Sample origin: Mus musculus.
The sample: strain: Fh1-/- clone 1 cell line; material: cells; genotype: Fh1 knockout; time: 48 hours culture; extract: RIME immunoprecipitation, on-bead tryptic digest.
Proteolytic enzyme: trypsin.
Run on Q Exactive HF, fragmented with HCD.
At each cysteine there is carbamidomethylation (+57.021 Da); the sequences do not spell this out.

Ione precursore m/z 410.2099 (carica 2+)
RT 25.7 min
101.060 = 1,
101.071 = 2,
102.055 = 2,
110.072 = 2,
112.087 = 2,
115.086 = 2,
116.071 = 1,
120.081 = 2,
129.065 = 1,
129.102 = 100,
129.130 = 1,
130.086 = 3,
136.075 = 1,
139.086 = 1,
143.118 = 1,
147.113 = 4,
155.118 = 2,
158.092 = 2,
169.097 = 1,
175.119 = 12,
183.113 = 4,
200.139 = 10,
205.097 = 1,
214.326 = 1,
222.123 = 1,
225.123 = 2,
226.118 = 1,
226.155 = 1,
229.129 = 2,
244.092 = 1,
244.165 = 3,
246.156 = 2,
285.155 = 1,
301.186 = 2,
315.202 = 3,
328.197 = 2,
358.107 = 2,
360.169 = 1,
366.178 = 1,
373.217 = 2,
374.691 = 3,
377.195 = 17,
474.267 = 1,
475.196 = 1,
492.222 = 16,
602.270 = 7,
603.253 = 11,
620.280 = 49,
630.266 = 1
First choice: AKQDMAR
Confidence in the match: high, 99%
Modified residues: none | Theoretical neutral mass: 818.4069 Da | Intensity explained: 49% | Backbone bonds with an ion: 6 of 6 | Precursor neutral mass: 818.405 Da
Fragment annotation:
immonium Q	101.071
immonium R-NH3	112.087
y1-NH3	158.092
y1	175.119
b2-NH3	183.113
b2	200.139
y2-NH3	229.129
QD internal	244.092
y2	246.156
b3	328.197
y3-NH3	360.169
y6-NH3^2	366.178
y6^2	374.691
y3	377.195
y4-NH3	475.196
y4	492.222
y5-H2O	602.270
y5-NH3	603.253
y5	620.280